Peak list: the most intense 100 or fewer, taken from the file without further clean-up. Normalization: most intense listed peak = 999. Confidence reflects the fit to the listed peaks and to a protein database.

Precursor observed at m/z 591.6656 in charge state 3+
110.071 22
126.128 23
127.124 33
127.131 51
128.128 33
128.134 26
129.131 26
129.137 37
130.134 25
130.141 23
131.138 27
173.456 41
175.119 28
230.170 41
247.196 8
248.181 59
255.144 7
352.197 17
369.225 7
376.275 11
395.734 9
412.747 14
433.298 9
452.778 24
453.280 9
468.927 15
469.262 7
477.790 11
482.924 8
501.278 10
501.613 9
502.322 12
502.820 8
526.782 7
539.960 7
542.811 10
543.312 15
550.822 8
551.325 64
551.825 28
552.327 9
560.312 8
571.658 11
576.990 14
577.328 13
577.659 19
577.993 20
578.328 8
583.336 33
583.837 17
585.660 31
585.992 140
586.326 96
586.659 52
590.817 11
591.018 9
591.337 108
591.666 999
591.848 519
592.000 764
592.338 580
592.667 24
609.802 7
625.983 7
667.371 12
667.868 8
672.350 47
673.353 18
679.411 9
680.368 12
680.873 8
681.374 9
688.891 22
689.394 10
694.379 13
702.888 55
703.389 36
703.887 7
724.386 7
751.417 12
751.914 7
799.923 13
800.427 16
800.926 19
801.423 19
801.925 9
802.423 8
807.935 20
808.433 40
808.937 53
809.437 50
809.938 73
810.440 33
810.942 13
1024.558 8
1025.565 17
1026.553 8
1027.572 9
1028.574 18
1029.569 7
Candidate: (+229.16)-K(+229.16)NREDMTAPPR (firm, 99%)
Molecular formula: C69[13C]8H131N21[15N]2O22S
Monoisotopic mass: 1771.9769 Da
Precursor error: -1.1 ppm
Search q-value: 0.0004
Protein match: Dynein axonemal heavy chain 17 (DNAH17, Q9UFH2)
Position in protein: 4359-4369
Observed mass: 1771.975 Da
Interpreted peaks: 175.119 -> y1, 369.225 -> y3, 672.350 -> y6, 551.325 -> b5²⁺, 667.371 -> b7²⁺, 702.888 -> b8²⁺, 751.417 -> b9²⁺, 255.144 -> y2-NH3, 352.197 -> y3-NH3, 542.811 -> b5-NH3²⁺, 694.379 -> b8-NH3²⁺, 585.660 -> parent-H2O³⁺, 585.992 -> parent-NH3³⁺, 591.666 -> parent³⁺, 230.170 -> tag ion, 126.128 -> tag reporter, 127.124 -> tag reporter, 127.131 -> tag reporter, 128.128 -> tag reporter, 128.134 -> tag reporter, 129.131 -> tag reporter, 129.137 -> tag reporter, 130.134 -> tag reporter, 130.141 -> tag reporter, 131.138 -> tag reporter, 551.825 -> b5²⁺ 13C, 552.327 -> b5²⁺ 13C2, 586.326 -> parent-NH3³⁺ 13C, 586.659 -> parent-NH3³⁺ 13C2, 592.000 -> parent³⁺ 13C, 592.338 -> parent³⁺ 13C2, 592.667 -> parent³⁺ 13C3, 667.868 -> b7²⁺ 13C, 673.353 -> y6 13C, 703.389 -> b8²⁺ 13C, 703.887 -> b8²⁺ 13C2, 751.914 -> b9²⁺ 13C

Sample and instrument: Material from Homo sapiens was analysed. The sample: material: sperm from semen; clinical group: normal. The peptides result from digestion with trypsin. The mass spectrometer used was Orbitrap Fusion, with HCD as the fragmentation method.